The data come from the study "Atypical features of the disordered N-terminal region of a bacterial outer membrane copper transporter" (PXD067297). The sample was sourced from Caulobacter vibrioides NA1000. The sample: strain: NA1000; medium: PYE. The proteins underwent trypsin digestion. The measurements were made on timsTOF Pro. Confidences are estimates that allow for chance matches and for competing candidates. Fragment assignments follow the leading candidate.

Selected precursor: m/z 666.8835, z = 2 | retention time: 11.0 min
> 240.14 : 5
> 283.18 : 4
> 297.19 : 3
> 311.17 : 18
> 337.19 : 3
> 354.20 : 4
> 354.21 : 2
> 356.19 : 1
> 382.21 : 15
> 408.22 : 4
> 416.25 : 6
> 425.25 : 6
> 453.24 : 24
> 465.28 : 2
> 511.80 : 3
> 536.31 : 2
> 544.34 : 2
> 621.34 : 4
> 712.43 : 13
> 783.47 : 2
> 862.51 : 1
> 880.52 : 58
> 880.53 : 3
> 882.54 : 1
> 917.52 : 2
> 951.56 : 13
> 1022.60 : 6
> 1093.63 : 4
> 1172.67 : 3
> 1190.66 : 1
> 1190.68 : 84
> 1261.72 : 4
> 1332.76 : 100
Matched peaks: [(416.25, "y4"), (544.34, "y5"), (712.43, "y7"), (783.47, "y8"), (880.52, "y9"), (951.56, "y10"), (1022.60, "y11"), (511.80, "y11(2+)"), (1093.63, "y12"), (1190.68, "y13"), (1261.72, "y14"), (311.17, "b4"), (382.21, "b5"), (453.24, "b6"), (621.34, "b8"), (917.52, "b11"), (862.51, "y9-H2O"), (1172.67, "y13-H2O"), (283.18, "a4"), (354.21, "a5"), (425.25, "a6"), (1332.76, "prec"), (297.19, "internal PAK"), (408.22, "internal PAAAP"), (465.28, "internal PAPAK")]
Call: AAPAAAPAPAKPATK (confident, 99%)
Molecular formula: C60H101N17O17; Calculated monoisotopic mass: 1331.7561 Da; Matched intensity: 95%; Cleavages seen: 10 of 14; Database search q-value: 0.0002; Protein match: Stalk-specific protein X (stpX, A0A0H3C927); Order not fixed by the main ion series: P9-A10, P12-K15